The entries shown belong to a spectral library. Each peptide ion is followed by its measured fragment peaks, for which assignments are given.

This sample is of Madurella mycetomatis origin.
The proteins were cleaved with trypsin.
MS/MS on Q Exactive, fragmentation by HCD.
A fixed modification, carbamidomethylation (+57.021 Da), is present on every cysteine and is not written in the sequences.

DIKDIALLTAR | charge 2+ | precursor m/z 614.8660
[141.102,14] [143.118,10] [147.113,44] [169.097,13] [173.128,12]
[175.118,22][y1] [177.102,35] [183.113,13] [185.128,12] [186.123,17]
[187.071,17] [197.128,12] [201.123,66][a2] [205.097,20] [209.103,30]
[214.119,22] [215.138,19] [217.133,16] [221.128,13] [226.119,19]
[229.118,20][b2] [229.155,27] [233.128,25] [244.129,10] [245.128,11]
[249.123,20] [249.160,38] [260.197,18] [268.166,15] [277.155,20]
[278.157,27] [279.135,25] [283.143,30] [286.139,20] [300.155,20][int(DIA)]
[311.138,14] [319.176,10] [331.235,10] [334.177,21] [335.179,26]
[337.151,12] [338.161,20] [356.171,18] [357.213,15][b3] [379.234,12]
[382.207,19] [427.208,25] [449.202,17] [460.283,22][y4] [472.241,15][b4]
[501.218,16] [540.294,65] [573.371,22][y5] [596.282,13] [644.405,68][y6]
[705.319,11] [708.382,50] [757.495,58][y7] [779.326,13] [807.444,15]
[814.486,15] [872.519,100][y8] [969.974,10] [1000.608,17][y9]
Conf.: 0.99

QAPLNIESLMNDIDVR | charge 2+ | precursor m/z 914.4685
[150.058,8] [154.097,15] [155.081,14] [167.081,5] [169.133,5]
[172.108,9][a2] [175.119,19][y1] [182.093,11][b2-H2O] [183.149,26][int(PL-CO)] [200.105,6][b2]
[200.139,8] [211.144,25][int(PL)] [217.134,15] [236.234,6] [236.347,6]
[240.609,5] [245.129,15] [257.160,7][y2-NH3] [274.187,100][y2] [280.130,10][b3-NH3]
[297.157,9][b3] [325.187,69][int(PLN)] [343.163,8][int(NDI)] [373.189,22] [502.301,19][y4]
[507.249,10][b5-NH3] [565.900,9] [706.318,8] [731.376,11][y6] [822.802,8]
[862.413,20][y7] [947.501,12] [975.493,34][y8] [976.481,18] [1062.526,42][y9]
[1063.516,18] [1074.566,11] [1145.632,29] [1173.600,14] [1174.611,24]
[1191.562,50][y10] [1304.658,19][y11] [1358.707,13] [1418.680,22][y12] [1628.827,16][y14]
[1629.852,20]
Conf.: 0.99

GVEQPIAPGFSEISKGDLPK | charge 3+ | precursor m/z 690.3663
[147.076,14] [147.113,12][y1] [155.082,23] [157.097,41][b2] [157.133,12]
[159.092,9] [175.119,14] [183.149,100] [185.128,12] [201.123,15]
[207.113,15] [211.144,60] [212.103,8] [217.118,12] [226.119,8][int(APG)]
[226.156,12][y2-H2O] [235.107,12] [240.098,58] [241.082,10] [244.165,67][y2]
[258.108,21] [265.117,8] [282.180,31][int(PIA)] [286.140,18][b3] [292.129,9][int(GFS)]
[294.181,12] [302.154,11] [357.251,13][y3] [359.135,11] [389.184,9][int(PGFS)]
[501.264,12] [518.224,21][int(PGFSE)] [529.298,15][y5] [603.312,9] [631.310,13][int(PGFSEI)]
[633.830,10] [657.397,16][y6] [687.867,27][y13²⁺] [688.367,28][y13²⁺ M+1] [717.340,10]
[723.388,9][y14²⁺] [744.426,33][y7] [746.433,8] [781.382,9] [795.415,25]
[807.387,10] [846.430,16] [857.507,14][y8] [874.511,8] [903.455,9]
[958.502,11] [986.558,9][y9] [992.475,11] [1018.484,34] [1073.575,17][y10]
[1074.583,20][y10 M+1] [1103.574,9] [1131.558,22] [1169.605,24] [1202.609,9]
[1221.653,10] [1277.668,15][y12] [1374.725,32][y13] [1445.751,8][y14]
Conf.: 0.99

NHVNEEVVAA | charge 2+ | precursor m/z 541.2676
[143.118,9][int(VA-CO)] [147.113,6] [158.092,3] [161.092,28][y2] [164.118,6]
[169.097,6] [169.134,4] [171.112,11][int(VA)] [173.128,6] [175.119,12]
[197.129,6] [201.124,3] [209.140,10][int(HV-CO)] [214.119,6][int(VN)] [215.140,10]
[216.099,3][int(NE-CO)] [217.083,5] [224.114,3][a2] [226.082,3][int(NE-H2O)] [235.082,24][b2-NH3]
[237.135,4][int(HV)] [243.108,3] [244.093,4][int(NE)] [249.098,3] [252.082,4]
[252.109,71][b2] [288.203,4] [298.139,3] [325.189,5] [333.167,8][b3-H2O]
[334.150,10][b3-NH3] [351.177,53][b3] [362.156,3][b6²⁺] [373.134,3][int(NEE)] [418.268,6]
[448.196,4][b4-NH3] [465.221,15][b4] [472.201,4][int(VNEE)] [480.224,5] [529.303,3]
[551.810,4] [557.304,9] [566.271,4][a5] [577.238,8][b5-NH3] [594.262,34][b5]
[619.248,4] [672.330,6] [677.329,3] [683.305,4] [689.267,4]
[693.361,3] [695.311,11][a6] [705.301,4][b6-H2O] [706.282,20][b6-NH3] [723.305,100][b6]
[742.446,17] [752.369,5] [773.383,10] [777.359,6] [794.382,12][a7]
[805.346,12][b7-NH3] [822.373,54][b7] [852.502,3] [853.473,4]
Conf.: 0.99